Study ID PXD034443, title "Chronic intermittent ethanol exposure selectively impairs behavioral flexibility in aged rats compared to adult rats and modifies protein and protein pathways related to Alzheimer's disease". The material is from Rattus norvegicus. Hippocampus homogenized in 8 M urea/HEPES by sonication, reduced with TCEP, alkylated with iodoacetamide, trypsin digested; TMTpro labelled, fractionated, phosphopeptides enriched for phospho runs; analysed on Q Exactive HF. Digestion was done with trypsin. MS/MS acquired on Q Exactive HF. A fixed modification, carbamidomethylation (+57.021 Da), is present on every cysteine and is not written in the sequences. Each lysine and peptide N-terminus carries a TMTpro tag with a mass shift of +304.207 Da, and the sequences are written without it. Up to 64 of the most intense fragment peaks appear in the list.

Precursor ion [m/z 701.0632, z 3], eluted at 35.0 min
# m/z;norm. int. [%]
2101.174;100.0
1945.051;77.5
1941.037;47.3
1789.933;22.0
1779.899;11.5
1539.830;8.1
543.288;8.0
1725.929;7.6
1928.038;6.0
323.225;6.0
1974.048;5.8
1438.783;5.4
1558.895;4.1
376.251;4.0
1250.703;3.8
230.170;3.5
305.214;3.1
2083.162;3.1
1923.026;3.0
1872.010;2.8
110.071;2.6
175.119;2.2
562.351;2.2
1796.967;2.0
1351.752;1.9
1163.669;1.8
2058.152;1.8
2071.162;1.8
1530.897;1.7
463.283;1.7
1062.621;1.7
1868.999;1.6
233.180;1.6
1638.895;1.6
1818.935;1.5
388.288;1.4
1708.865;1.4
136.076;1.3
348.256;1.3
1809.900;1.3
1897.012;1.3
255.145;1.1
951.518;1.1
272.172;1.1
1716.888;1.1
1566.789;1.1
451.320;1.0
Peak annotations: y1 +R at 175.12, y2 +P at 272.17, y5 +PSS at 543.29, y7 +SK at 1062.62, y8 +T at 1163.67, y9 +S at 1250.70, y10 +T at 1351.75, y11 +S at 1438.78, y12 +T at 1539.83, y13 +V at 1638.90, y14 +S at 1725.93, b1 +A at 376.25, b2 +S at 463.28, b3 +V at 562.35, b10 at 1558.90, y2-NH3 at 255.15, a1 at 348.26, a10 at 1530.90, prec at 2101.17, cleaved tag at 305.21
Peptide: ASVTSTSTSKPSSPR
Certainty: 99%
Competing matches: none found
Error: +0.3 ppm | Share of listed intensity explained: 43% | Protein match: ubiquitinyl hydrolase 1 (Usp31, D3ZU27) | Protein positions: 1163-1177 | Organism: Rattus norvegicus | Observed mass: 2100.168 Da